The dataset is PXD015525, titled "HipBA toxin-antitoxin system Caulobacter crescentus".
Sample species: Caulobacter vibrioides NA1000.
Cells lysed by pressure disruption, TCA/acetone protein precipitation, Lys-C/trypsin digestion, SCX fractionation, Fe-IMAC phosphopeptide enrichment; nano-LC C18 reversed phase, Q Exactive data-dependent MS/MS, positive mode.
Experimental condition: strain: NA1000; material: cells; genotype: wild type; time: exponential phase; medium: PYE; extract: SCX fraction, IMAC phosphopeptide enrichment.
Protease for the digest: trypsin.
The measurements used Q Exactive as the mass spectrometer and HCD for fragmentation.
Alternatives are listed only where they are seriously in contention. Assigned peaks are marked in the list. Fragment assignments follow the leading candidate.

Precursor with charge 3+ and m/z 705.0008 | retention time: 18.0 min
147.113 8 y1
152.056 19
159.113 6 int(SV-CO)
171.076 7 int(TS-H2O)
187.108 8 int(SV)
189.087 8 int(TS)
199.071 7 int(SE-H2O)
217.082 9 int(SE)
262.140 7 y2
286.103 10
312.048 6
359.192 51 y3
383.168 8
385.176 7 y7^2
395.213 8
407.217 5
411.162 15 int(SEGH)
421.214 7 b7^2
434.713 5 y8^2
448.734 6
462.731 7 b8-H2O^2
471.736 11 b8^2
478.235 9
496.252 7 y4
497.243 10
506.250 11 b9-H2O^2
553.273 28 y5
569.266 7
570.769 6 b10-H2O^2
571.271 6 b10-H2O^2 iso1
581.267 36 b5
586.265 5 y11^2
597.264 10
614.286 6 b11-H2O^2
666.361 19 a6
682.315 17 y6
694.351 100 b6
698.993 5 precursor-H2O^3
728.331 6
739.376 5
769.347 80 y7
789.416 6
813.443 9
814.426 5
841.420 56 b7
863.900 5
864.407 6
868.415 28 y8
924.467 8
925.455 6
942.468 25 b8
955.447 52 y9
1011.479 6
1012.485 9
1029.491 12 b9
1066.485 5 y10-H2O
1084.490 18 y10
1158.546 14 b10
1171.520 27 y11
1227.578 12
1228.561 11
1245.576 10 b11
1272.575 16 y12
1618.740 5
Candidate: SRSSYIFTSESVSEGHPDK (0.99)
Mods: none; Mass error: +2.2 ppm; Backbone bonds with an ion: 14 of 18; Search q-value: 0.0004; Source protein: Methionine adenosyltransferase (metK, A0A0H3C5U2); Organism: Caulobacter vibrioides; Observed mass: 2111.981 Da; Order not fixed by the main ion series: S1-Y5